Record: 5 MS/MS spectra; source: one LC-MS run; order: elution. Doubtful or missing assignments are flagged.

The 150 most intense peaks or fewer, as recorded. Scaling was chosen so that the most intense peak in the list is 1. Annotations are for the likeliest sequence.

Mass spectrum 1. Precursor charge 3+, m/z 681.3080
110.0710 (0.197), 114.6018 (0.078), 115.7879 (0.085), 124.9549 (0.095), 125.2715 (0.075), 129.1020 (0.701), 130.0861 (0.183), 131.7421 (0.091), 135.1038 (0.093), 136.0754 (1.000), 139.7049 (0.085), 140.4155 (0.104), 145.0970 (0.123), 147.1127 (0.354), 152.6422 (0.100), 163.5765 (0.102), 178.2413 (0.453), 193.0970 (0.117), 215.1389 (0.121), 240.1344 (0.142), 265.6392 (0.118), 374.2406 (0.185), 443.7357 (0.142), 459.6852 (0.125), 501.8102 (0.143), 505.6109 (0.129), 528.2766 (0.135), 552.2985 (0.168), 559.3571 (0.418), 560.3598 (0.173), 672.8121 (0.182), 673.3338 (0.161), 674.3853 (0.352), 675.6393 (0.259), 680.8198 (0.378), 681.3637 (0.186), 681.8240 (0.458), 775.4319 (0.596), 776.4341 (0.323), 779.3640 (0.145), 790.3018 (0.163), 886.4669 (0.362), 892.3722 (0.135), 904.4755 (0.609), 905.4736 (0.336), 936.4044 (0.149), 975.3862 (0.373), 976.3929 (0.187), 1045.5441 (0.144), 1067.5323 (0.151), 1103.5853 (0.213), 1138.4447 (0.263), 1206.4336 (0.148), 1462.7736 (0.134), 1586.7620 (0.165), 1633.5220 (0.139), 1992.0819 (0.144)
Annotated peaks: 147.1127 y1 | 374.2406 y4 | 559.3571 y6 | 674.3853 y7 | 775.4319 y8 | 904.4755 y9 | 1067.5323 y10 | 790.3018 b7 | 459.6852 b8^2 | 975.3862 b9 | 1138.4447 b10 | 129.1020 y1-H2O | 130.0861 y1-NH3 | 886.4669 y9-H2O | 443.7357 y9-H2O^2 | 145.0970 a2 | 675.6393 p-NH3^3 | 110.0710 Imm-H | 136.0754 Imm-Y | 560.3598 y6 isotope | 776.4341 y8 isotope | 905.4736 y9 isotope | 976.3929 b9 isotope
Candidates, best first: {"ATSHTEM(diox)QGYETDGKGGIK": "strong"}
Elemental formula: C83H132N24O34S | Backbone bonds with an ion: 9 of 18 | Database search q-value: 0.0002 | Taxon: Prevotella intermedia | Measured neutral mass: 2040.902 Da | Order taken from the database: A1-M7, G14-K15, G16-I18

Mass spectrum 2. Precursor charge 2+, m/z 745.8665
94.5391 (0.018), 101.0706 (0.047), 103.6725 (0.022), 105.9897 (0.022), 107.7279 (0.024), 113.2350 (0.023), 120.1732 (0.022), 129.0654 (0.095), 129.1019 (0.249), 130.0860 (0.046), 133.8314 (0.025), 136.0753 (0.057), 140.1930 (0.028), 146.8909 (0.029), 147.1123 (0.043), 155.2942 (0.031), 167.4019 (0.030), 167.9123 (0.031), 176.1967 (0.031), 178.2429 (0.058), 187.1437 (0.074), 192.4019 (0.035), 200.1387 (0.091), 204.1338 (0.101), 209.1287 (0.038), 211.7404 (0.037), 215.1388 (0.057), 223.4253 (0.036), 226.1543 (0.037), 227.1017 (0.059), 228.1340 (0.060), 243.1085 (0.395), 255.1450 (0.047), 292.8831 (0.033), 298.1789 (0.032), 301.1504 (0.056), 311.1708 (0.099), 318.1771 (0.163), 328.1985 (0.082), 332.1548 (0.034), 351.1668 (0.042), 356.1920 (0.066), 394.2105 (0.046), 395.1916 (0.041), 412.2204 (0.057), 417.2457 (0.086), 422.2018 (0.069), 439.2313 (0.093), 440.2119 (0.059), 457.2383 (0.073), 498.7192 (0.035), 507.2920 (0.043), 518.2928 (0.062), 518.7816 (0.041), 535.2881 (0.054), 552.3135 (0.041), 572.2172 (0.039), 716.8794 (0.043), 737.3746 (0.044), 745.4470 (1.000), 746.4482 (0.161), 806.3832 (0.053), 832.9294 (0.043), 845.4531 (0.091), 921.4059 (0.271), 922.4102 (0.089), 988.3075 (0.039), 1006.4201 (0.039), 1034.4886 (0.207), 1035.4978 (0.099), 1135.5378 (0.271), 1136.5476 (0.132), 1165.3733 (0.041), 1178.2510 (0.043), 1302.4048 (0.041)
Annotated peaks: 147.1123 y1 | 204.1338 y2 | 318.1771 y3 | 417.2457 y4 | 518.2928 y5 | 806.3832 y7 | 921.4059 y8 | 1034.4886 y9 | 1135.5378 y10 | 129.0654 b2 | 243.1085 b3 | 356.1920 b4 | 457.2383 b5 | 129.1019 y1-H2O | 130.0860 y1-NH3 | 301.1504 y3-NH3 | 439.2313 b5-H2O | 440.2119 b5-NH3 | 552.3135 b6-H2O | 101.0706 a2 | 328.1985 a4 | 187.1437 LT-CO internal | 200.1387 NL-CO internal | 215.1388 LT internal | 228.1340 NL internal | 922.4102 y8 isotope | 1035.4978 y9 isotope | 1136.5476 y10 isotope
Candidates, best first: {"GANLTIDNC(pam)TVNGK": "moderate"}
Measured neutral mass: 1489.718 Da

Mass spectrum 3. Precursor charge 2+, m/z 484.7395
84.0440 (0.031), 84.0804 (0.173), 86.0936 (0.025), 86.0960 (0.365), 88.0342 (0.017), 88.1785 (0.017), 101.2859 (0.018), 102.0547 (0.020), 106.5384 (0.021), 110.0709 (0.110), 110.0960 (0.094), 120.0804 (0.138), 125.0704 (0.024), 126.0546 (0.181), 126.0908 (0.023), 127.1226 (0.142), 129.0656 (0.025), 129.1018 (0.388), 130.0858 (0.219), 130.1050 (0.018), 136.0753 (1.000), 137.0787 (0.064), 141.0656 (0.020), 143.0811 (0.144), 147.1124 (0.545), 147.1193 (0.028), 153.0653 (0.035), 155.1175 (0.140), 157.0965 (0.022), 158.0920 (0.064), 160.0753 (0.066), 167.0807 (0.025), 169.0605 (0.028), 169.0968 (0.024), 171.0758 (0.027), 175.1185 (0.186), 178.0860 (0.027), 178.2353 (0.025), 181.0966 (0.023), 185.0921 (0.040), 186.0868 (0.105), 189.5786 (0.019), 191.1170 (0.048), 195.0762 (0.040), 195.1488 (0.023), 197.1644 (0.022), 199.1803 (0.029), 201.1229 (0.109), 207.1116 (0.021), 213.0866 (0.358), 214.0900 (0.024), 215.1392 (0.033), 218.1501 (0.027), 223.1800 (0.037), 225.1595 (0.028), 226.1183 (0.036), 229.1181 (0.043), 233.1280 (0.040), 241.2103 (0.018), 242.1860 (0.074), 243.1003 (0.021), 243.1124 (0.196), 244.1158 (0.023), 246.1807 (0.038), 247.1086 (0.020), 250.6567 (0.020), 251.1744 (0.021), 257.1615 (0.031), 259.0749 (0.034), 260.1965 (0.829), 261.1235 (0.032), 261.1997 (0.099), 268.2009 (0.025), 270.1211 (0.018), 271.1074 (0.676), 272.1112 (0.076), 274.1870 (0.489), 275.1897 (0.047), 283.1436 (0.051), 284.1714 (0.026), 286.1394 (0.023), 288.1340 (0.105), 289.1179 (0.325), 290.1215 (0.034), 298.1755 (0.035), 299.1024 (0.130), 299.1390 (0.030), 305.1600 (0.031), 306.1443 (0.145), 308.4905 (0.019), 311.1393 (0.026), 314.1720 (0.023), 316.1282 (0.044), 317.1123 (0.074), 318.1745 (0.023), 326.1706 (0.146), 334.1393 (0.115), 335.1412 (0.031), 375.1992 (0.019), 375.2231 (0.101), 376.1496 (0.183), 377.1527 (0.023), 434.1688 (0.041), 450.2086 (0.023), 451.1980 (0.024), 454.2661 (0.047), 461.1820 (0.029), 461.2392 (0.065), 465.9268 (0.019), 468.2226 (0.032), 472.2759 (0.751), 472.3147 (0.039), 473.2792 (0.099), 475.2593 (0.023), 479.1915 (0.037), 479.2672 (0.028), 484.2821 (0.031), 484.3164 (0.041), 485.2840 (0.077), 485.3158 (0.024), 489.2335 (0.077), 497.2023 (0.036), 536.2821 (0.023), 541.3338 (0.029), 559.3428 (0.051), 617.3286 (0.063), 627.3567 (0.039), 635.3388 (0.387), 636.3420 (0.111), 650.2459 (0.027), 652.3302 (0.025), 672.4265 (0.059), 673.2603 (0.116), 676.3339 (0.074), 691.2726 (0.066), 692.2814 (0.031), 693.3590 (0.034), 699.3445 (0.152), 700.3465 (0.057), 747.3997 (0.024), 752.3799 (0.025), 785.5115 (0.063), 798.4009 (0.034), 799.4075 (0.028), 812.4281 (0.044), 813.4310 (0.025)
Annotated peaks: 147.1124 y1 | 260.1965 y2 | 375.2231 y3 | 472.2759 y4 | 635.3388 y5 | 318.1745 y5^2 | 798.4009 y6 | 171.0758 b1 | 334.1393 b2 | 497.2023 b3 | 129.1018 y1-H2O | 130.0858 y1-NH3 | 242.1860 y2-H2O | 454.2661 y4-H2O | 617.3286 y5-H2O | 316.1282 b2-H2O | 317.1123 b2-NH3 | 479.1915 b3-H2O | 691.2726 b5-H2O | 143.0811 a1 | 306.1443 a2 | 185.0921 PD-CO internal | 201.1229 DI-CO internal | 213.0866 PD internal | 229.1181 DI internal | 233.1280 YP-CO internal | 261.1235 YP internal | 326.1706 PDI internal | 376.1496 YPD internal | 489.2335 YPDI internal | 84.0440 Imm-Q-NH3 | 84.0804 Imm-K-NH3 | 86.0960 Imm-L/I | 136.0753 Imm-Y | 130.1050 y1-H2O isotope | 137.0787 Imm-Y isotope | 214.0900 PD internal isotope | 261.1997 y2 isotope | 335.1412 b2 isotope | 377.1527 YPD internal isotope | 473.2792 y4 isotope | 636.3420 y5 isotope | 692.2814 b5-H2O isotope | 799.4075 y6 isotope
Candidates, best first: {"(ac)-QYYPDIK": "strong"}
Elemental formula: C46H65N9O14 | Backbone bonds with an ion: 6 of 6 | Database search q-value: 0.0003 | Measured neutral mass: 967.464 Da | Order taken from the database: none

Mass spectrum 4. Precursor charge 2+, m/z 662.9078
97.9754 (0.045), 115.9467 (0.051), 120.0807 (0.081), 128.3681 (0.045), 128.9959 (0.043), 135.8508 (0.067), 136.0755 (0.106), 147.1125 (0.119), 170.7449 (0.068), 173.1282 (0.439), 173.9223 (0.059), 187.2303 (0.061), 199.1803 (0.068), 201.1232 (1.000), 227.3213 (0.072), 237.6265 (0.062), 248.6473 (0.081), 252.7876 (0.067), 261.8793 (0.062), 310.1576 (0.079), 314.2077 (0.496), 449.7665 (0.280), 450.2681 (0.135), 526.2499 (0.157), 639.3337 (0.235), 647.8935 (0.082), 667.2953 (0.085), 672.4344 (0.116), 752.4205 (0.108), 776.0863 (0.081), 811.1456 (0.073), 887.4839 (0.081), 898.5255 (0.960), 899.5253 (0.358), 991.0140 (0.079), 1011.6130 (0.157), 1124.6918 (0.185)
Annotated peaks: 147.1125 y1 | 672.4344 y6 | 898.5255 y8 | 449.7665 y8^2 | 1011.6130 y9 | 1124.6918 y10 | 201.1232 b2 | 314.2077 b3 | 173.1282 a2 | 526.2499 PEGVE(me) internal | 639.3337 PEGVE(me)I internal | 450.2681 y8^2 isotope | 899.5253 y8 isotope
Candidates, best first: {"TVILPEGVE(me)IIK": "very weak"}
Measured neutral mass: 1323.801 Da

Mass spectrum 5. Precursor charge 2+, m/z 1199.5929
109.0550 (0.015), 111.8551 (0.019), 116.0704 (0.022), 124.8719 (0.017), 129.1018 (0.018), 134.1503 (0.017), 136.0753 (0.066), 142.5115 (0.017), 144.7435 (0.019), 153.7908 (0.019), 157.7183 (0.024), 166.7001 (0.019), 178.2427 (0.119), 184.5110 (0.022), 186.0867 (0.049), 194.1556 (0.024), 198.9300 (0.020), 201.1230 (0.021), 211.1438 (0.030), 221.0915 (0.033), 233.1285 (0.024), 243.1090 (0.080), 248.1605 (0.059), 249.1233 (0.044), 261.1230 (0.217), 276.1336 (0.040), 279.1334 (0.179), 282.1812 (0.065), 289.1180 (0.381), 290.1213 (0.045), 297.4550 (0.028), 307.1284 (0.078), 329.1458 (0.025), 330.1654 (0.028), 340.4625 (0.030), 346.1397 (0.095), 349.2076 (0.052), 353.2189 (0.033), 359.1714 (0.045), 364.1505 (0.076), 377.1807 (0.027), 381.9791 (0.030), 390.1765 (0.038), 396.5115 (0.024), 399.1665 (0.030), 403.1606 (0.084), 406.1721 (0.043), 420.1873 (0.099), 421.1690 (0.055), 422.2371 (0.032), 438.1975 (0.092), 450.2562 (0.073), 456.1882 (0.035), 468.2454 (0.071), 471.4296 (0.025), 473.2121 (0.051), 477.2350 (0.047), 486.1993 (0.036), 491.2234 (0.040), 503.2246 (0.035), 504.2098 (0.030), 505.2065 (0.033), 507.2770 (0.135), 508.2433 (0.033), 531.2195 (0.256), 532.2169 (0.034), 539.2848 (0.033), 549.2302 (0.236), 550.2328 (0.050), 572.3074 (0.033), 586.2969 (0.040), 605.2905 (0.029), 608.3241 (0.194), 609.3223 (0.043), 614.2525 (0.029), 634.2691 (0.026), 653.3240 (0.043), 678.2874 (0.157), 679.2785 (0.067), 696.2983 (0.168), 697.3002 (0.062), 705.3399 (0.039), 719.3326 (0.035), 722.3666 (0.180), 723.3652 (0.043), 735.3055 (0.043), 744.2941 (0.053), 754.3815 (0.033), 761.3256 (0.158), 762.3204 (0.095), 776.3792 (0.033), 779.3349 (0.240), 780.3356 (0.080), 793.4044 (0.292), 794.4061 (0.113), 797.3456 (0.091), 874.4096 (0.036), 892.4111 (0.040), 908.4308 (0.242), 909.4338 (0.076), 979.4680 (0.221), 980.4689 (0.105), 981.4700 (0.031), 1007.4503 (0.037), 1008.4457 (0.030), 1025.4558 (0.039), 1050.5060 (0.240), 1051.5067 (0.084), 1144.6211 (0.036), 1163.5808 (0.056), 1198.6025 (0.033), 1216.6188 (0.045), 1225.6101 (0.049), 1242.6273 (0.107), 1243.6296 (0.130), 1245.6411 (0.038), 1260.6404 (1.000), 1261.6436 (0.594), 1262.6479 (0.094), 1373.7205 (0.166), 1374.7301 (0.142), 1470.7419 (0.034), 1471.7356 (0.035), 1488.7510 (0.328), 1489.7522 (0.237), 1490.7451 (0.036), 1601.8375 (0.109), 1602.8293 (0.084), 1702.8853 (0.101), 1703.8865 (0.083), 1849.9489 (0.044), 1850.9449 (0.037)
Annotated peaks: 248.1605 y2 | 349.2076 y3 | 450.2562 y4 | 507.2770 y5 | 608.3241 y6 | 722.3666 y7 | 793.4044 y8 | 908.4308 y9 | 979.4680 y10 | 1050.5060 y11 | 1163.5808 y12 | 1260.6404 y13 | 1373.7205 y14 | 1488.7510 y15 | 1601.8375 y16 | 1702.8853 y17 | 1849.9489 y18 | 307.1284 b2 | 364.1505 b3 | 421.1690 b4 | 549.2302 b5 | 696.2983 b6 | 797.3456 b7 | 1025.4558 b9 | 129.1018 y1-H2O | 705.3399 y7-NH3 | 776.3792 y8-NH3 | 1242.6273 y13-H2O | 1470.7419 y15-H2O | 1471.7356 y15-NH3 | 289.1180 b2-H2O | 346.1397 b3-H2O | 403.1606 b4-H2O | 531.2195 b5-H2O | 678.2874 b6-H2O | 779.3349 b7-H2O | 892.4111 b8-H2O | 1007.4503 b9-H2O | 116.0704 a1 | 279.1334 a2 | 186.0867 GQ internal | 211.1438 LP internal | 221.0915 YG internal | 243.1090 GGQ internal | 249.1233 FT internal | 276.1336 QF internal | 282.1812 PLA internal | 329.1458 AADA internal | 330.1654 TID internal | 353.2189 PLAA internal | 359.1714 QFT-H2O internal | 377.1807 QFT internal | 390.1765 GGQF internal | 406.1721 YGGQ internal | 468.2454 PLAAD internal | 477.2350 FTID internal | 539.2848 PLAADA internal | 136.0753 Imm-Y | 290.1213 b2-H2O isotope | 550.2328 b5 isotope | 609.3223 y6 isotope | 697.3002 b6 isotope | 723.3652 y7 isotope | 780.3356 b7-H2O isotope | 794.4061 y8 isotope | 909.4338 y9 isotope | 980.4689 y10 isotope | 981.4700 y10 2nd isotope | 1008.4457 b9-H2O isotope | 1051.5067 y11 isotope | 1243.6296 y13-H2O isotope | 1261.6436 y13 isotope | 1262.6479 y13 2nd isotope | 1374.7301 y14 isotope | 1489.7522 y15 isotope | 1490.7451 y15 2nd isotope | 1602.8293 y16 isotope | 1703.8865 y17 isotope | 1850.9449 y18 isotope
Candidates, best first: {"(ac)-TYGGQFTIDLPLAADANTGTTTK": "strong"}
Elemental formula: C105H164N26O38 | Backbone bonds with an ion: 20 of 22 | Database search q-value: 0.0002 | Measured neutral mass: 2397.171 Da | Order taken from the database: T1-Y2, T22-K23

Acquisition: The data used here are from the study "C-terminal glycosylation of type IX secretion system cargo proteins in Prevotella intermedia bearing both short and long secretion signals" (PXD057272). The sample was prepared from Prevotella intermedia ATCC 25611 = DSM 20706. The sample: strain: ATCC 25611; medium: brain-heart infusion and tryptic soy broth with hemin, vitamin K and cysteine; time: 24 h growth. Digestion enzyme: trypsin. Mass spectrometer: Orbitrap Fusion Lumos.